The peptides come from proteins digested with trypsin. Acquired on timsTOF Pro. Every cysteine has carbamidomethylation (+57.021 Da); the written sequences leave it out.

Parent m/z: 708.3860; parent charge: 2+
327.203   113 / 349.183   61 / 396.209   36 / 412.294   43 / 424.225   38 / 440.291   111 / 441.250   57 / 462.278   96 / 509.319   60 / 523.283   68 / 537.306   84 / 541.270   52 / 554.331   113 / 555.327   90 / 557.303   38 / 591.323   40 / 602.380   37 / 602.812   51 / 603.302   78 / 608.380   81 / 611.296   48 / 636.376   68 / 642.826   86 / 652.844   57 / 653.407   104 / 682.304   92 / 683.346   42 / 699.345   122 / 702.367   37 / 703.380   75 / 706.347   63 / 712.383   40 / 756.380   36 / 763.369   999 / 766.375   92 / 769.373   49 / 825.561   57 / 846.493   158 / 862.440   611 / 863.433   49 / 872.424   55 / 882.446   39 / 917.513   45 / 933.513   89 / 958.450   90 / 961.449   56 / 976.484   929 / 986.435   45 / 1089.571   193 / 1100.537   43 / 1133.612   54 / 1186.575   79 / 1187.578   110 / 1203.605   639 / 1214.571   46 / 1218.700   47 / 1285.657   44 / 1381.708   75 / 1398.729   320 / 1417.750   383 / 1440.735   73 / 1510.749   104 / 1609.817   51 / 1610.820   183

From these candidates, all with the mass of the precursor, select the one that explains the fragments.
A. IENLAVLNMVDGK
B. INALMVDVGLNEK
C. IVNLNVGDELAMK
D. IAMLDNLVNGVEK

C (IVNLNVGDELAMK).

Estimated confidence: 0.99
Annotated peaks:
m/z 763.369: y7
m/z 976.484: y9
m/z 1203.605: y11
m/z 862.440: y8
m/z 1089.571: y10
m/z 327.203: b3
m/z 554.331: b5
m/z 440.291: b4
m/z 1187.578: y11-NH3 13C
m/z 653.407: b6
m/z 462.278: y4
m/z 537.306: b5-NH3
m/z 1186.575: y11-NH3
m/z 636.376: b6-NH3
m/z 706.347: y6
m/z 441.250: internal VNLN
m/z 1285.657: y12-NH3
m/z 412.294: a4
m/z 591.323: y5